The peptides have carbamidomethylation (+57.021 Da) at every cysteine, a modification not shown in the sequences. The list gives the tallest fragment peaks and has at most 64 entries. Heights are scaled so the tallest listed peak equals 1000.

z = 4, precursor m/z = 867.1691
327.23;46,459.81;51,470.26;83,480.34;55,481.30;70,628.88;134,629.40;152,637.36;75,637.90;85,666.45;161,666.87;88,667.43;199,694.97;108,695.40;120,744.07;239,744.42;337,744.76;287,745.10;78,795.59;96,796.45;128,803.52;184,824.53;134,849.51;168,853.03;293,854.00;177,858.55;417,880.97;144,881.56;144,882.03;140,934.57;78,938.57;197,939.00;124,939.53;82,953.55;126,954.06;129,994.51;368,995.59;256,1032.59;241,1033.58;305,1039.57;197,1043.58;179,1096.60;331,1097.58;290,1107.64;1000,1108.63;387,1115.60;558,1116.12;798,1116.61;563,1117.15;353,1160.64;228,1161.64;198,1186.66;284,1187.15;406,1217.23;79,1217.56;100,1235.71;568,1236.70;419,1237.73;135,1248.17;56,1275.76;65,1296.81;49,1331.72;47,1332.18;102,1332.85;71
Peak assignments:
* 480.34 = y(4)
* 666.45 = y(5) +W
* 803.52 = y(6) +H
* 459.81 = y(7)^2+ +D
* 1032.59 = y(8) +N
* 637.36 = y(10)^2+ +QI
* 694.97 = y(11)^2+ +D
* 880.97 = y(15)^2+
* 1115.60 = y(20)^2+
* 744.42 = y(20)^3+
* 481.30 = b(4)
* 994.51 = b(8)
* 1107.64 = b(9) +L
* 1235.71 = b(10) +K
* 1332.85 = b(11) +P
* 666.87 = b(11)^2+
* 795.59 = b(14)^2+ +SGL
* 853.03 = b(15)^2+ +D
* 1096.60 = b(20)^2+
* 1160.64 = b(21)^2+ +Q
* 1217.23 = b(22)^2+ +I
* 1331.72 = b(24)^2+ +ND
* 995.59 = b(8) iso1
* 1108.63 = b(9) iso1
* 1236.70 = b(10) iso1
Ranked matches:
1. SEYTVREELKPSGLDGISDDQINDHWGLYK via the M+1 peak - 40%
2. SEYTVREELKPSGLDGISDDQIN(deam)DHWGLYK - 30%
3. SEYTVREELKPSGLDGISDDQ(deam)INDHWGLYK - 15%
4. other - 15%

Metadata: The specimen is from Acidithiobacillus caldus. Recorded for this sample: material: planktonic cells. Proteolysis: trypsin. MS/MS acquired on LTQ Orbitrap Elite. Fragment masses are of low resolution, good to about 0.5 m/z.